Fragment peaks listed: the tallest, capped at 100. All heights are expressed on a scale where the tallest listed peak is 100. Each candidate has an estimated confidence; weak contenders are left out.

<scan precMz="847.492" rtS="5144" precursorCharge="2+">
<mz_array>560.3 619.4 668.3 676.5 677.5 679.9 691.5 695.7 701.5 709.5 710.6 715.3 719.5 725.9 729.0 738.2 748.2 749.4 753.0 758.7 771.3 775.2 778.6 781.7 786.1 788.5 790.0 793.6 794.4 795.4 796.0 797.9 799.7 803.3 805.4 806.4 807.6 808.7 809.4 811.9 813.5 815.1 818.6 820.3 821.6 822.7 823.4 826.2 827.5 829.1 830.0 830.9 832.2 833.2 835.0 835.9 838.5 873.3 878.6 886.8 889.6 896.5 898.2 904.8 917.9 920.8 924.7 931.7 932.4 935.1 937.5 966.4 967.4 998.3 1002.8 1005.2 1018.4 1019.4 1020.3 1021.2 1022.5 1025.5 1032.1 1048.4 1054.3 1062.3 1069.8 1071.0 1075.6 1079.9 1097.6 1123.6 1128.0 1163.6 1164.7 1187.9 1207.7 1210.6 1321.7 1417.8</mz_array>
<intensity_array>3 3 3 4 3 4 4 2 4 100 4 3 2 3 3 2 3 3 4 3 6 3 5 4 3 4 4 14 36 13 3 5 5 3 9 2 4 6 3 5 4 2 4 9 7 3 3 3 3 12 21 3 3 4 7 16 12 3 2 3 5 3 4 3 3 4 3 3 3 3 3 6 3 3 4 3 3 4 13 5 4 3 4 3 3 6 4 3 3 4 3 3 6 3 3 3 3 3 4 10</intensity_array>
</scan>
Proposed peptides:
* YIPLTSTLEGFVILK, 98%
Modifications: none | Calculated monoisotopic mass: 1692.9702 Da | Matched intensity: 27% | Cleavages seen: 6 of 14 | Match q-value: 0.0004 | Order taken from the database: Y1-I2, P3-L4, T5-L8, F11-V12, I13-K15
Labelled peaks:
560.3,a(5)
619.4,y(5)
676.5,y(6)
709.5,y(13)^2+
805.4,y(7)
806.4,y(7) isotope
838.5,parent-H2O^2+
1018.4,b(9)
1075.6,b(10)
1207.7,y(11)
1321.7,b(12)
1417.8,y(13)

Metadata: Only two runs are present: one labelled as a control and one labelled 'PDSSalt', probably a salt treatment or a different sample type. enzyme=trypsin. Frag. method: CID. Expect fragment mass errors of up to 0.5 m/z.